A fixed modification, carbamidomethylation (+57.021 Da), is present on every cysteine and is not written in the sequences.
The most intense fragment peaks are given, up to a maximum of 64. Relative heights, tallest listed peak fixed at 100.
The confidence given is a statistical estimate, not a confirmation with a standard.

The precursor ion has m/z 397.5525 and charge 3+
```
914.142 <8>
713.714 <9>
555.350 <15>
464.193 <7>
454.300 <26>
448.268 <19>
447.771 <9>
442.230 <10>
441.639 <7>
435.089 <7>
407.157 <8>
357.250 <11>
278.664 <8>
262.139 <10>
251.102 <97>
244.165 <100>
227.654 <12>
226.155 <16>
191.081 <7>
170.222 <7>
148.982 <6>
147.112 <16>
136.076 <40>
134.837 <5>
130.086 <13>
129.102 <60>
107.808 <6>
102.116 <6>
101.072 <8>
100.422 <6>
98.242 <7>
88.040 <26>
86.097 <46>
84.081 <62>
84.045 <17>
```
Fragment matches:
| m/z | ion |
|---|---|
| 147.11 | y_1 |
| 244.17 | y_2 |
| 357.25 | y_3 |
| 454.30 | y_4 |
| 227.65 | y_4 2+ |
| 555.35 | y_5 |
| 407.16 | b_3 |
| 129.10 | y_1-H2O |
| 130.09 | y_1-NH3 |
| 226.16 | y_2-H2O |
| 447.77 | y_8-H2O 2+ |
| 448.27 | y_8-NH3 2+ |
| 88.04 | a_1 |
| 251.10 | a_2 |
| 84.05 | Imm-Q-NH3 |
| 84.08 | Imm-K-NH3 |
| 86.10 | Imm-L/I |
| 101.07 | Imm-Q |
| 136.08 | Imm-Y |
What it could be:
1. DYQTKTPLPK (very high, 99%)
Chemical formula: C54H87N13O17; Monoisotopic mass: 1189.6343 Da; Bonds covered: 6 of 9

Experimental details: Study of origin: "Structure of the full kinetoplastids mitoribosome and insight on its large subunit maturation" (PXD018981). The study's record names Leishmania tarentolae and Trypanosoma cruzi cruzi. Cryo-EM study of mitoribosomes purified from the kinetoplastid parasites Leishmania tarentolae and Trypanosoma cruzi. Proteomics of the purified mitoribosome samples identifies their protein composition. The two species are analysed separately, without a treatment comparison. Proteins were proteolysed with trypsin. For these measurements the instrument was Q Exactive.